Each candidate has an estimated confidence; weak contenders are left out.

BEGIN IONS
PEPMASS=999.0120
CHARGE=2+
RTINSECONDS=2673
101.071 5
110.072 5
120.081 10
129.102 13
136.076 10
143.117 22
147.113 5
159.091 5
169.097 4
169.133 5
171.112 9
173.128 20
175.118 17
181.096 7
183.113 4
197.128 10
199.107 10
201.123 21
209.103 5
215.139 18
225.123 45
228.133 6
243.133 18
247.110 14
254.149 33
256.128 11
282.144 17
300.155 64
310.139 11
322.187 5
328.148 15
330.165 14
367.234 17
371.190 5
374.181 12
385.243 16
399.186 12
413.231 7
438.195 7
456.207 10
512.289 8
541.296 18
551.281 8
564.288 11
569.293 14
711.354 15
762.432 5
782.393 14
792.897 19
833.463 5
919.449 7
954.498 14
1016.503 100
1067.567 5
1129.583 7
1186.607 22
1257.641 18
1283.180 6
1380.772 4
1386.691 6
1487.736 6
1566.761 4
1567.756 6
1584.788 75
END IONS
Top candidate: EIGIPTEAGLPHAFGNAFR
Posterior probability: 0.99
Other possibilities: none
Mods: none
Elemental formula: C91H137N25O26
Error: -3.6 ppm
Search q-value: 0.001
Observed mass: 1996.009 Da
Order not shown by the fragments: E1-I2, G15-A17
Assigned peaks: 1016.503 (y9), 1584.788 (y15), 300.155 (b3), 225.123 (b2-H2O), 143.117 (int(IG-CO)), 1186.607 (y11), 792.897 (y15++), 1257.641 (y12), 243.133 (b2), 215.139 (a2), 282.144 (b3-H2O), 175.118 (y1), 328.148 (int(PTE)), 711.354 (y6), 569.293 (int(PTEAGL)), 782.393 (y7), 399.186 (int(PTEA)), 564.288 (y5), 310.139 (int(PTE-H2O)), 456.207 (int(PTEAG)), 120.081 (imm. F), 199.107 (int(PT)), 171.112 (int(IG)), 181.096 (int(PT-H2O)), 919.449 (y8), 1129.583 (y10), 1386.691 (y13), 1567.756 (y15-NH3), 1487.736 (y14), 322.187 (y2), 110.072 (imm. H), 371.190 (int(EAGL)), 209.103 (int(HA))

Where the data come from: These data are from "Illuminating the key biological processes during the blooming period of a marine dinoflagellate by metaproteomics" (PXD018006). The sample was obtained from Prorocentrum donghaiense. Trypsin digestion, Strata-X C18 desalting, high-pH reversed-phase fractionation into 10 fractions, each analysed twice by nano-LC-MS/MS on a Q Exactive HF, data-dependent top-30 acquisition, label-free. The sample: material: cells (field phytoplankton); setting: coastal sea, dinoflagellate bloom area; extract: tryptic peptides, high-pH reversed-phase fraction. The digestion used trypsin. MS/MS on Q Exactive HF, fragmentation by HCD.